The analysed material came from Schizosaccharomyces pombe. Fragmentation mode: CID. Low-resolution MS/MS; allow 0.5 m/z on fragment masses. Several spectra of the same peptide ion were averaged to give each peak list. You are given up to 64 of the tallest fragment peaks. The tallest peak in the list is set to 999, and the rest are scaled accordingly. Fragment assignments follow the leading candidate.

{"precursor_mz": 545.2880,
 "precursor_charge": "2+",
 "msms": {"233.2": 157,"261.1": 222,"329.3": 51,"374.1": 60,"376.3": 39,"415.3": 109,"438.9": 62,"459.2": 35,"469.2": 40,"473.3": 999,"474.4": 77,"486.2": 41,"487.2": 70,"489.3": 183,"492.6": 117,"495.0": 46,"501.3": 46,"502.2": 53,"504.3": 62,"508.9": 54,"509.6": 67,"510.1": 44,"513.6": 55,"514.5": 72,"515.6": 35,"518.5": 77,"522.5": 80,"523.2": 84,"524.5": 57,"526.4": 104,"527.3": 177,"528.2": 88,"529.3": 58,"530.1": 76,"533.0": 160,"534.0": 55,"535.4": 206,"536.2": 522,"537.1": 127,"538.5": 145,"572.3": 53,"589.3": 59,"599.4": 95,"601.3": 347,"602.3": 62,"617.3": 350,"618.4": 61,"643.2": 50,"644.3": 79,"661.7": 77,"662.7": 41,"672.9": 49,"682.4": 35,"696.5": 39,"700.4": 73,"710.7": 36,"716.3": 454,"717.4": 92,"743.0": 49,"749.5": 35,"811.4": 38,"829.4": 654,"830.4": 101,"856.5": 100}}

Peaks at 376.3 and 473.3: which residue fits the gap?
Gap 97.0: proline (P), residue mass 97.1.

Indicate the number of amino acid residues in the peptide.
11 residues long.

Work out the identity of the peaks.
a2 233.2; b2 261.1; y4 376.3; y9²⁺ 415.3; y5 473.3; y5 M+1 474.4; b4 489.3; y6-NH3 527.3; p-H2O²⁺ 536.2; a6 589.3; b6-H2O 599.4; y7 601.3; y7 M+1 602.3; b6 617.3; b6 M+1 618.4; y8 716.3; y8 M+1 717.4; y9-H2O 811.4; y9 829.4; y9 M+1 830.4

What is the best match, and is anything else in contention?
FLLDGAPGSGR
Estimated confidence: confident, 99%

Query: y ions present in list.
y4, y5, y7, y8 and y9.

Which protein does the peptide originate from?
Small ribosomal subunit protein mS29 (rsm23, O59677), residues 196 to 206.

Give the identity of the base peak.
That peak, m/z 473.3, is y5: the last 5 residues (PGSGR), charge 1+.